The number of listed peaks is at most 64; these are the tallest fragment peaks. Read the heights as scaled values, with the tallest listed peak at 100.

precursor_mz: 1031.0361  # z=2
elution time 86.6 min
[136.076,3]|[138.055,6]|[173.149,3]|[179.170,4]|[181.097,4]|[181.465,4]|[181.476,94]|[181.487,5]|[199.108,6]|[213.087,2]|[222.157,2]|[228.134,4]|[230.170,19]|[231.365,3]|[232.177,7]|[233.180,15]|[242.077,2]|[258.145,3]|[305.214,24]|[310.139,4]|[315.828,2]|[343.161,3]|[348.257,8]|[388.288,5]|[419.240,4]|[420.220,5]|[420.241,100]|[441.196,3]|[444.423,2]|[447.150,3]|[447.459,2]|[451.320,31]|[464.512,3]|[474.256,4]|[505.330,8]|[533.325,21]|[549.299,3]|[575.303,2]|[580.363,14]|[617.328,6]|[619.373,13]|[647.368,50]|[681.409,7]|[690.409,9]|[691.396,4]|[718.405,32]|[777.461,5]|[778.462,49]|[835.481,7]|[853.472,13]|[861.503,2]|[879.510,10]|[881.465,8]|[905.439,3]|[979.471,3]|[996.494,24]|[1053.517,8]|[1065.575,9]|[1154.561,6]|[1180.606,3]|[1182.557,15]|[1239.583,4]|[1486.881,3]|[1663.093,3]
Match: [+304.2071]-DINAYN[+0.9840]GETPTEK[+304.2071]
Match probability: 99%
Molecular formula: C77[13C]14H143N17[15N]4O32
Mass error: +0.8 ppm
Matched intensity: 65%
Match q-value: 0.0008
From protein: Peroxiredoxin-6 (Prdx6, O08709)
Species: Mus musculus
Observed mass: 2060.058 Da
What each peak is:
| m/z | ion |
|---|---|
| 136.08 | immonium Y |
| 181.10 | int TP-H2O |
| 199.11 | int TP |
| 228.13 | int IN |
| 305.21 | cleaved tag |
| 420.24 | b1 |
| 451.32 | y1 |
| 505.33 | a2 |
| 533.33 | b2 |
| 580.36 | y2 |
| 619.37 | a3 |
| 647.37 | b3 |
| 681.41 | y3 |
| 690.41 | a4 |
| 718.41 | b4 |
| 778.46 | y4 |
| 853.47 | a5 |
| 861.50 | y5-H2O |
| 879.51 | y5 |
| 881.47 | b5 |
| 979.47 | b6-NH3 |
| 996.49 | b6 |
| 1053.52 | b7 |
| 1065.58 | y7 |
| 1154.56 | a8 |
| 1180.61 | y8 |
| 1182.56 | b8 |

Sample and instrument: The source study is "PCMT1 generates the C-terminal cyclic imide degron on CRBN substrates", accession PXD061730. Organisms in this study: Homo sapiens and Mus musculus. Conditions of this sample: run type: fraction series; material: hippocampus; tmt channels: wild type and Crbn knockout mice (4 each); fraction: 14. The enzyme used for digestion was trypsin. Fragmentation by HCD; spectra measured on Orbitrap Eclipse.